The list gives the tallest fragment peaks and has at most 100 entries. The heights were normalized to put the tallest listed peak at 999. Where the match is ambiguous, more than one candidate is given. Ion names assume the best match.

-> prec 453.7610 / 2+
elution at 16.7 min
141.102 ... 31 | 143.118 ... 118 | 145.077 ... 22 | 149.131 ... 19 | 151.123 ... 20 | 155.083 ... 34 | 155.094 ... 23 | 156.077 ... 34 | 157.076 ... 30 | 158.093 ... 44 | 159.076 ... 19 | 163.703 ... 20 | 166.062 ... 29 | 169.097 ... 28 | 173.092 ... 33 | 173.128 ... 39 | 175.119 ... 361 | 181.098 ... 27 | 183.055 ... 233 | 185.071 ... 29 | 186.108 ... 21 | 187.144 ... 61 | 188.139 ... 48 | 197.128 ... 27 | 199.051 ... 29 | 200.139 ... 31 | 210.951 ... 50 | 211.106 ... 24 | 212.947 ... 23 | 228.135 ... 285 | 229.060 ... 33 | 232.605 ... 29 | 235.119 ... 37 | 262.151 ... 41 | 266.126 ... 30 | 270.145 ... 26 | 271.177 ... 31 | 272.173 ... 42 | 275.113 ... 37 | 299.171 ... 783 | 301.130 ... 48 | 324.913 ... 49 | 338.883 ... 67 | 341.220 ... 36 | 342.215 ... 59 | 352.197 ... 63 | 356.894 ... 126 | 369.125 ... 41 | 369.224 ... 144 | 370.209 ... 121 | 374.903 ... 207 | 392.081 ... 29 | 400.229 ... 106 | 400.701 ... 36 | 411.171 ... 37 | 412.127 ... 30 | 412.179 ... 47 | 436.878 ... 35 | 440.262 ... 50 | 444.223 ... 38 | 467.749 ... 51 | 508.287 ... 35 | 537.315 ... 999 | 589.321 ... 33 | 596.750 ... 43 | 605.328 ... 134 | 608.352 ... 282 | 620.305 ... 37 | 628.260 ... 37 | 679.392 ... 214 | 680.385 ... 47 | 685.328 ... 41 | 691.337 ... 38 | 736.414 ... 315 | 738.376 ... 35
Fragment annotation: y1 175.12; y2 272.17; y3 369.22; y4 440.26; y5 537.32; y6 608.35; y7 679.39; y8 736.41; b2 228.14; b3 299.17; b4 370.21; y1-NH3 158.09; b2-NH3 211.11; b4-H2O 352.20; a1 143.12; a2 200.14; a3 271.18; a4 342.22; int AP-CO 141.10; int AP 169.10
Putative peptide: [+42.0106]-KGAAPAPPR
Certainty: 98%
Runners-up: none found
PTMs: acetylation on the N-terminus
Chemical formula: C40H67N13O11
Monoisotopic mass: 905.5083 Da
Matched intensity: 61%
Cleavages seen: 8 of 8
From protein: Treacle protein (TCOF1, Q13428)
Position in protein: 449-457
Species: Homo sapiens
Precursor neutral mass: 905.507 Da
Residues whose order the peaks leave open: none

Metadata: In terms of species, the sample is from Homo sapiens. Recorded for this sample: run type: fraction series; strain: Jurkat; material: cell lysate; extract: ubiquitinated peptides (COFRADIC enrichment); method: Q Exactive. Enzymatic digestion was performed using trypsin. Fragmentation type: HCD.